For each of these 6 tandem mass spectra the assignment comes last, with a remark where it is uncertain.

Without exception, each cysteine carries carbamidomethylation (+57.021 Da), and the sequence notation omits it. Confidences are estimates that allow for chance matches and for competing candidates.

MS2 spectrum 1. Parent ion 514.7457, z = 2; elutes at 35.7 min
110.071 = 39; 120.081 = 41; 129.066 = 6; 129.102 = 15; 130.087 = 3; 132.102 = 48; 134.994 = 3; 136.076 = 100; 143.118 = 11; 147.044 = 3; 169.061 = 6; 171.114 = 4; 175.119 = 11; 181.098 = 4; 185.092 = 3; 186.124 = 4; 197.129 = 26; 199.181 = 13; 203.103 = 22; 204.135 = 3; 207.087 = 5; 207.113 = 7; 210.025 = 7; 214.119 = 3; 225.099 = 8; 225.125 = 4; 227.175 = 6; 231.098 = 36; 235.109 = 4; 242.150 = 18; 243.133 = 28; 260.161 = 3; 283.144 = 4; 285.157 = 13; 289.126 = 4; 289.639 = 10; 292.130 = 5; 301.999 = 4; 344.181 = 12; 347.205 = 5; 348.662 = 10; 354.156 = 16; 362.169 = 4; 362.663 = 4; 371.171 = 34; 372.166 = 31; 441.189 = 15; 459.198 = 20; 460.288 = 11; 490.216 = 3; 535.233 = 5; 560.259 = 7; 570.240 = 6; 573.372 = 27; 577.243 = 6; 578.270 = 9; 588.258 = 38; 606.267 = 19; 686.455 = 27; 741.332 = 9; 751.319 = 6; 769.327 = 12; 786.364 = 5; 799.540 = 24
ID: SFHSFYQL, almost certain
Mods: none
Theoretical neutral mass: 1027.4763 Da
Protein: Unconventional myosin-Id (MYO1D, O94832)
Protein positions: 200-207
Peaks accounted for:
mz,ion
136.076,imm(Y)
132.102,y1+
120.081,imm(F)
110.071,imm(H)
588.258,b5-H2O+
372.166,b3+
243.133,y2-NH3+
459.198,b4+
606.267,b5+
242.150,y2-H2O+
354.156,b3-H2O+
441.189,b4-H2O+
769.327,b6+
578.270,a5+
741.332,a6+
225.099,int. HS
207.113,a2+
751.319,b6-H2O+
535.233,int. HSFY
207.087,int. HS-H2O
292.130,int. YQ
235.109,b2+
260.161,y2+

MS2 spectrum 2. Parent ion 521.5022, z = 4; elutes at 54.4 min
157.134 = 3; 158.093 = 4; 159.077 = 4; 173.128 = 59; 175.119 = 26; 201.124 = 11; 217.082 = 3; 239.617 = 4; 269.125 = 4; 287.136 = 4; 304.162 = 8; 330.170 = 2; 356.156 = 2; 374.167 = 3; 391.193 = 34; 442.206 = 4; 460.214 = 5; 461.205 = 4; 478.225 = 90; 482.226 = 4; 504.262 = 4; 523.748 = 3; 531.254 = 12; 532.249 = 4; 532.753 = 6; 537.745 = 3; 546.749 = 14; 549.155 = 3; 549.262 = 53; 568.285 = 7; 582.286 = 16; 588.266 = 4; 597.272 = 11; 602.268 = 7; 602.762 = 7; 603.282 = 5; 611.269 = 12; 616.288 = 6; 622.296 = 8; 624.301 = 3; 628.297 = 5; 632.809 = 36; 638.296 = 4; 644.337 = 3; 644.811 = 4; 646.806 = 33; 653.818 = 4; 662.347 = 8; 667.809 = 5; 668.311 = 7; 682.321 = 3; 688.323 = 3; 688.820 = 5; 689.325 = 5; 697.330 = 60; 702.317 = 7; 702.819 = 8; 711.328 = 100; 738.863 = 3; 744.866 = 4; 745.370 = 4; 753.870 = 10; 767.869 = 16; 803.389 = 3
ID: VCSICMEVILEKASASER picked at isotope +1, more likely than not
Peaks accounted for:
mz,ion
549.262,y5+
391.193,y3+
175.119,y1+
531.254,y5-H2O+
304.162,y2+
158.093,y1-NH3+
287.136,y2-NH3+
803.389,y14-NH3++
374.167,y3-NH3+

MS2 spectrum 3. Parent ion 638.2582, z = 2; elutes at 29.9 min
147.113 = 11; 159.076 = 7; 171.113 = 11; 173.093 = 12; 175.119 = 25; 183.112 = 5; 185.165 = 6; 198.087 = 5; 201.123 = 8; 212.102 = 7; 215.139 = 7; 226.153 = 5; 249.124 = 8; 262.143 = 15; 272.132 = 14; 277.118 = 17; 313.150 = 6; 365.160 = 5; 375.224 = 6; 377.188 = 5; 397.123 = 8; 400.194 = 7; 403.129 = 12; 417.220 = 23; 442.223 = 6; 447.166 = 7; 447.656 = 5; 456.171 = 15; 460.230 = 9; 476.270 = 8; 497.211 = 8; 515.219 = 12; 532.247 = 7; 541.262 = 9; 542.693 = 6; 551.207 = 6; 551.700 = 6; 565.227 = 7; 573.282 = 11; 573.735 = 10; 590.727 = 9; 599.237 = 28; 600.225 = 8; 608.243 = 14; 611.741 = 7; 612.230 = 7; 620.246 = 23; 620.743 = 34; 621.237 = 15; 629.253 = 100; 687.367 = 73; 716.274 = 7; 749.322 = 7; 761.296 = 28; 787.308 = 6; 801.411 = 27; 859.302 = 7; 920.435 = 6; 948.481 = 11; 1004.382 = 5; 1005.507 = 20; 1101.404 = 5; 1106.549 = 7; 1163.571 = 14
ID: not identified

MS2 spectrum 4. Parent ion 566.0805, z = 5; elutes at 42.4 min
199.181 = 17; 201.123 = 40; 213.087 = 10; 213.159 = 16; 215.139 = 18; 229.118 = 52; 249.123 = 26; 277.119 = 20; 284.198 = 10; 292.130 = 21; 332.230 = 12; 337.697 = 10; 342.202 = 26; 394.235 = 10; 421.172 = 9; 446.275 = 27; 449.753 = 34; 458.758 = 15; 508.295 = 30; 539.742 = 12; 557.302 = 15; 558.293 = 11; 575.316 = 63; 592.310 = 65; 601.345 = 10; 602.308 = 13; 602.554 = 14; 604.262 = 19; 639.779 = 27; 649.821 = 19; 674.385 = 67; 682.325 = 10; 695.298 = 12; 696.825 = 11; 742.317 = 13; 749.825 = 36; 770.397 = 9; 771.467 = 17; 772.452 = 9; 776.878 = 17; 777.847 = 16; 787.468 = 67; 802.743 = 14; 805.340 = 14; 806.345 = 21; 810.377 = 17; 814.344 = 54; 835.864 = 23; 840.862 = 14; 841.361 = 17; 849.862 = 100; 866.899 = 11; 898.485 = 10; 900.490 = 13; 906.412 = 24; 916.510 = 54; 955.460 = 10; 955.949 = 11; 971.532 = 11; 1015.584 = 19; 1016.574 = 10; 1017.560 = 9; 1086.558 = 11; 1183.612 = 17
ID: SGFEPASLKEEVGEEAIVELVENGKK plus a calcium ion in place of two protons (+37.947 Da), site not determined, highly likely
Protein: Myosin-9 (MYH9, P35579)
Protein positions: 39-64
Peaks accounted for:
mz,ion
849.862,b16++
674.385,y6+
787.468,y7+
575.316,y5+
916.510,y8+
814.344,b15++
229.118,int. EV
201.123,int. SL
749.825,b14++
449.753,y8-H2O++
508.295,y9++
446.275,y4+
342.202,int. IVE
249.123,int. FE-CO
906.412,b17++
292.130,b3+
277.119,int. FE
1015.584,y9+
841.361,b16-NH3++
213.159,int. IV
557.302,y5-H2O+
458.758,y8++
840.862,b16-H2O++
802.743,y22+++
805.340,b15-H2O++
332.230,y3+
558.293,y5-NH3+
955.949,b18++
284.198,int. AIV
955.460,y17++
337.697,y6++
394.235,y7++
421.172,b4+
770.397,y21+++

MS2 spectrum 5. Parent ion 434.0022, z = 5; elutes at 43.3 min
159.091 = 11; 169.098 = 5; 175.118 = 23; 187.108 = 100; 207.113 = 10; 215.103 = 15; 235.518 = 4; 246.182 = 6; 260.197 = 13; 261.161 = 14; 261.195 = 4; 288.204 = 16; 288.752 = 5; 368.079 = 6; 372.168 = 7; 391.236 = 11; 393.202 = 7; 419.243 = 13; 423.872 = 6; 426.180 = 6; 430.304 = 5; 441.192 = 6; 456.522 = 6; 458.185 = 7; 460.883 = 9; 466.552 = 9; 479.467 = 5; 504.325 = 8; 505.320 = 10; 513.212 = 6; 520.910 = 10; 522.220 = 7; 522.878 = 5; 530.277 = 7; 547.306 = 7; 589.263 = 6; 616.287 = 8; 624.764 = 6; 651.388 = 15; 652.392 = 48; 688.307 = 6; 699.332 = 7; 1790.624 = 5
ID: SFHSFYQLLQGGSEQMLR with a potassium ion in place of a proton (+37.956 Da) (unlocalised), about even
Peaks accounted for:
mz,ion
175.118,y1+
288.204,y2+
419.243,y3+
207.113,a2+
547.306,y4+
530.277,y4-NH3+
372.168,b3+
699.332,y12++
458.185,y8++
522.220,y9++
513.212,y9-H2O++
441.192,b4-H2O+

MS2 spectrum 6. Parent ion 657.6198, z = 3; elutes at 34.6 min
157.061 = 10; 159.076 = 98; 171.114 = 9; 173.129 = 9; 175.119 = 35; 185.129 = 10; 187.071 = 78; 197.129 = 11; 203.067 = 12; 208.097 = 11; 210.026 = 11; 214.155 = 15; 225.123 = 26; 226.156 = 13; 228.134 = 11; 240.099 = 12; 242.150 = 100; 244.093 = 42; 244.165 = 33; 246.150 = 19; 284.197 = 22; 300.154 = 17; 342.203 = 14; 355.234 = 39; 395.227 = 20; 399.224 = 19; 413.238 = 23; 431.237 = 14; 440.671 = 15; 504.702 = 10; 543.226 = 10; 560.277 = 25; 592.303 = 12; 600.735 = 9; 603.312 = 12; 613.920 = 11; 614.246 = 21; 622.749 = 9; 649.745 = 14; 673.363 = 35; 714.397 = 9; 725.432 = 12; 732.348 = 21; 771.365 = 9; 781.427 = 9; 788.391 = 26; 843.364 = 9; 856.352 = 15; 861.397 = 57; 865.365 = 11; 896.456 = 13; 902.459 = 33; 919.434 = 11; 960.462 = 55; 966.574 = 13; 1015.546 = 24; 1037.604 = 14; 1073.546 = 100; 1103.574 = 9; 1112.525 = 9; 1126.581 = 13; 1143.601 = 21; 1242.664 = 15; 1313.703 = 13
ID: LQQELDDATMDLEQQR + a calcium ion in place of two protons (+37.947 Da) (site open), highly likely
Protein: Myosin-14 (MYH14, Q7Z406)
Protein positions: 1442-1457
Peaks accounted for:
mz,ion
242.150,b2+
673.363,y5+
175.119,y1+
225.123,b2-NH3+
788.391,y6+
560.277,y4+
214.155,a2+
856.352,y14-H2O++
431.237,y3+
919.434,y7+
771.365,y6-NH3+
622.749,y10++

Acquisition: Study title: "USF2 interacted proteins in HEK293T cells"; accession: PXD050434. The sample analysed here came from Homo sapiens. Recorded for this sample: strain: HEK293T; material: cells; genotype: overexpression of GFP-USF2; treatment: GFP-Trap pull-down (bait GFP-USF2); extract: GFP-Trap eluate. The enzyme used for digestion was trypsin. For these measurements the instrument was Orbitrap Exploris 240 and fragmentation was done by HCD.